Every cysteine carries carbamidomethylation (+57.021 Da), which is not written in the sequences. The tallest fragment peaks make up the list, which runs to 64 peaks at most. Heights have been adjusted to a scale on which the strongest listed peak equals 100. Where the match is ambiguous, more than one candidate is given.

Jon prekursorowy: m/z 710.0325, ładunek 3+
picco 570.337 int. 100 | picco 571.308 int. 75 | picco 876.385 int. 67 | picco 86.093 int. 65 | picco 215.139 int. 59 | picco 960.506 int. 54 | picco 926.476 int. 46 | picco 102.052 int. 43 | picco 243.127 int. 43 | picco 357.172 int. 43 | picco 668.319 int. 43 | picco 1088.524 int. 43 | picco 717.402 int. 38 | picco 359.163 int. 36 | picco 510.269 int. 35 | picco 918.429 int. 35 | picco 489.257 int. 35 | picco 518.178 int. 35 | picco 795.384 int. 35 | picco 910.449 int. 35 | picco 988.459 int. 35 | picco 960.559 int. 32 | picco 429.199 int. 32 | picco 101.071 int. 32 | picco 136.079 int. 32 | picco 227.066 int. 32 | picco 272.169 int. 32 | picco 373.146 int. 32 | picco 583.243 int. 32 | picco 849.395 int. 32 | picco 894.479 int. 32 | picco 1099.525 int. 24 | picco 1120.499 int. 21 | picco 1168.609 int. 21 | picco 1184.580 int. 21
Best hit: LENTLQDIIQENFPNLAR - strong
Modified residues: none; Formula: C93H150N26O31; Intensity explained: 32%; Protein's organism: Homo sapiens; Measured neutral mass: 2127.076 Da
Interpreted peaks:
101.071	imm. Q
215.139	a2
357.172	b3
570.337	y5
571.308	b5
717.402	y6
910.449	b8-NH3
960.506	y8
1168.609	b10

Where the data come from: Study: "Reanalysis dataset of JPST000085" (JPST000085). Taxonomy: Homo sapiens. For digestion, trypsin was used. MS/MS acquired on TripleTOF 5600.